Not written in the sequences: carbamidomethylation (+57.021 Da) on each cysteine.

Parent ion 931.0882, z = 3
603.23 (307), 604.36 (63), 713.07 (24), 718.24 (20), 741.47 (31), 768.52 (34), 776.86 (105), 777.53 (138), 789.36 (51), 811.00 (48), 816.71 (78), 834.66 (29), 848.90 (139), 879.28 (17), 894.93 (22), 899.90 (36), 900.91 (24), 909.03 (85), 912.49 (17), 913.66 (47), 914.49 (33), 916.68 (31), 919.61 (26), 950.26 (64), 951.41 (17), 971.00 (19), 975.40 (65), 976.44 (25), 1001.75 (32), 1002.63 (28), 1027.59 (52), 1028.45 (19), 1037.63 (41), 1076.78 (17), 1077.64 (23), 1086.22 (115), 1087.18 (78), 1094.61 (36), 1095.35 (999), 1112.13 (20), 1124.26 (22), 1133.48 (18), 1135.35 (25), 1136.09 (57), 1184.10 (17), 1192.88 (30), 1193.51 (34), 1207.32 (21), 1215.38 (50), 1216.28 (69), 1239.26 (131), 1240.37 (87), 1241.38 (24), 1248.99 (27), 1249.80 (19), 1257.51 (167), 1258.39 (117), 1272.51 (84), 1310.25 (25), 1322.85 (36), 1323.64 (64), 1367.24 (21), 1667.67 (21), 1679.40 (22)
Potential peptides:
  TFICSEKEEDAGPTNHWADPVEMK | high
Chemical formula: C120H179N31O42S2
Calculated monoisotopic mass: 2790.2265 Da
Intensity explained: 60%
Bonds covered: 13 of 23
From protein: Phosphoenolpyruvate carboxykinase [GTP] (pckG, B2URF0)
Protein positions: 75-98
Measured neutral mass: 2790.243 Da
Residues whose order the peaks leave open: T1-F2, C4-E6, K7-E9, P13-H16, P20-V21, M23-K24
Fragment assignments: 603.23 -> y5, 718.24 -> y6 +D, 789.36 -> y7 +A, 975.40 -> y8 +W, 713.07 -> y12++, 741.47 -> y13++ +G, 776.86 -> y14++ +A, 1667.67 -> y15 +D, 1027.59 -> y18++ +KEE, 1215.38 -> y21++ +CSE, 1272.51 -> y22++ +I, 1239.26 -> b10, 909.03 -> b16++, 1037.63 -> b18++ +WA, 1095.35 -> b19++ +D, 1192.88 -> b21++ +PV, 1257.51 -> b22++ +E, 1086.22 -> b19-H2O++, 604.36 -> y5 isotope, 976.44 -> y8 isotope, 1240.37 -> b10 isotope

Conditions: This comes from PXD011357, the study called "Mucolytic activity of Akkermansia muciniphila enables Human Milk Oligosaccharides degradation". Sample species: Akkermansia muciniphila ATCC BAA-835. Cell pellets lysed in SDS/DTT buffer by sonication; 40 µg protein run on a Bis-Tris gel, each lane cut into 3 slices, in-gel trypsin digestion; nLC-MS/MS on LTQ-Orbitrap XL, MaxQuant label-free quantification. Protease used: trypsin. The method of fragmentation was CID. MS2 resolution: low (0.5 m/z tolerance).